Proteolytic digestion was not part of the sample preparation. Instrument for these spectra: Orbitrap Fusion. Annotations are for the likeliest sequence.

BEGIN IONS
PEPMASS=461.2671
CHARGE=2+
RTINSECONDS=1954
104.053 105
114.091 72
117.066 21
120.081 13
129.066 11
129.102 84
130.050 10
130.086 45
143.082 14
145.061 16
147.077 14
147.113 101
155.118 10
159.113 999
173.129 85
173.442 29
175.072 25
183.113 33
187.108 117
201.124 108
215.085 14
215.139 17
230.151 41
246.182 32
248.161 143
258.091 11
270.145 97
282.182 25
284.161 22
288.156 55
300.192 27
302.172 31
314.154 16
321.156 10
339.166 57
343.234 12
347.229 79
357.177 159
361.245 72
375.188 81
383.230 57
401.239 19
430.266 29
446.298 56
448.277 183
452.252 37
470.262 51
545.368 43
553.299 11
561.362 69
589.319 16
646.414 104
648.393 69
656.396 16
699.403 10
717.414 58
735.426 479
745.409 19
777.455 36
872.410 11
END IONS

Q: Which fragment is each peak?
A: y1 (147.11), y2 (248.16), y3 (361.25), y4 (448.28), y5 (561.36), y6 (648.39), y7 (735.43), b2 (187.11), y1-H2O (129.10), y1-NH3 (130.09), y2-H2O (230.15), y3-H2O (343.23), y4-H2O (430.27), y7-H2O (717.41), a2 (159.11), int SS-CO (147.08), int SI-CO (173.13), int SS (175.07), int SI-H2O (183.11), int SI (201.12), int LT (215.14), int SSI-H2O (270.15), int SLT-H2O (284.16), int SSI (288.16), int SLT (302.17), int SSIS (375.19), int SISL (401.24)

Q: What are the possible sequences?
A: SVSSISLTK - 0.99
Another precursor seems to contribute: GSMTVVTVK (2+), giving b2 (145.06), y2 (246.18), y3 (347.23), y4 (446.30), y5 (545.37), y6 (646.41), y7 (777.46)